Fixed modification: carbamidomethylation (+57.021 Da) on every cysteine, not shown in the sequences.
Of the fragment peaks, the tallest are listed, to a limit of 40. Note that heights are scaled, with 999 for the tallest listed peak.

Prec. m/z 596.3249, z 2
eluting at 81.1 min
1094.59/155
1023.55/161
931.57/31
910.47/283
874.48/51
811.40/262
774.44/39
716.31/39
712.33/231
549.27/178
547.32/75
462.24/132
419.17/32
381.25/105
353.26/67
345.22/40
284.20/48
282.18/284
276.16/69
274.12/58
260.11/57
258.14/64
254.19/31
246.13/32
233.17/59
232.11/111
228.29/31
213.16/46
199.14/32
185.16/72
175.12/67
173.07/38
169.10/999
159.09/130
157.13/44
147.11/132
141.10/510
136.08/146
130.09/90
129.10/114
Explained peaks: 129.10 is y1-H2O+; 130.09 is y1-NH3+; 136.08 is imm. Y; 141.10 is a2+; 147.11 is y1+; 159.09 is imm. W; 169.10 is b2+; 185.16 is internal-IV-CO; 199.14 is internal-VV; 213.16 is internal-IV; 246.13 is internal-SW-CO; 254.19 is a3+; 258.14 is y2-H2O+; 274.12 is internal-SW; 276.16 is y2+; 282.18 is b3+; 284.20 is internal-AIV; 353.26 is a4+; 381.25 is b4+; 462.24 is y3+; 549.27 is y4+; 712.33 is y5+; 811.40 is y6+; 910.47 is y7+; 1023.55 is y8+; 1094.59 is y9+
Candidates, best first:
  PAIVVYSWEK, probability 99%
Modifications: none
Backbone bonds with an ion: 9 of 9
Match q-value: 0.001

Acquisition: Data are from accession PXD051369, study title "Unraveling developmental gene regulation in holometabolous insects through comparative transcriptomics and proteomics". The sample comes from Bombyx mori. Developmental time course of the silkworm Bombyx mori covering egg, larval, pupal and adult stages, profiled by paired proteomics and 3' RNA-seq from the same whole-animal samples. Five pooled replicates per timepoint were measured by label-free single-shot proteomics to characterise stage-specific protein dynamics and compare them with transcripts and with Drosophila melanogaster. Sample details: material: whole animal; time: pupa, day 3 post-pupation; stage: pupa. The protein sample was treated with trypsin for digestion. MS instrument: Orbitrap Exploris 480 | fragmentation: HCD.